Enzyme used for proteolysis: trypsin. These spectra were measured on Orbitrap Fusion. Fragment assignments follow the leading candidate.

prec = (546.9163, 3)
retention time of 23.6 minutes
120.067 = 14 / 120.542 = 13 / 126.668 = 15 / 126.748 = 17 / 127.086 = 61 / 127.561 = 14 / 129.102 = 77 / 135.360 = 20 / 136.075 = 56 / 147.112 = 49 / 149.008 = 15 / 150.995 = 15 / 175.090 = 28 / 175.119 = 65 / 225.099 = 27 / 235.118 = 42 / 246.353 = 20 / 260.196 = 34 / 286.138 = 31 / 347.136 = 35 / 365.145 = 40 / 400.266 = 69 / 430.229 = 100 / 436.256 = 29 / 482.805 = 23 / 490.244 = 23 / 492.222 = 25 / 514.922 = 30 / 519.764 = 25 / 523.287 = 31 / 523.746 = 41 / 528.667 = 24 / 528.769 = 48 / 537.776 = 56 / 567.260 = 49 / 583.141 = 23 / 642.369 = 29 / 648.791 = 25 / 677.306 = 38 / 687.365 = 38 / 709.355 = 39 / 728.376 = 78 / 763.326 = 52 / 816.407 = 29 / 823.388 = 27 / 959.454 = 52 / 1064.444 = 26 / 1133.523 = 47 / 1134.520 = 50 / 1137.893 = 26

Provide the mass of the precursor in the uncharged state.
The calculation (m/z − 1.00728) × 3 returns 1637.727 Da.

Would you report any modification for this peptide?
Modifications to report: none.

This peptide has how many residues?
A total of 15 residues.

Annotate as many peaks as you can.
Y immonium = 136.075 | y_1 = 175.119 | b_3 = 286.138 | y_3 = 400.266 | y_9++ = 523.746 | y_10++ = 567.260 | y_5 = 642.369 | y_11++ = 648.791 | y_12++ = 677.306 | y_14++ = 763.326 | y_8 = 959.454 | y_10 = 1133.523 | y_10 isotope = 1134.520

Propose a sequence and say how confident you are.
1. IGDGYSSSDDNQPKR - 0.99

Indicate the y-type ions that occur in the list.
y1, y3, y5, y8, y9, y10, y11, y12 and y14.

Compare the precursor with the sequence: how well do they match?
The error is -0.7 ppm, given a calculated m/z of 546.9167.

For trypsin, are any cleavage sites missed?
Uncut after K14; total 1.

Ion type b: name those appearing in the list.
b3.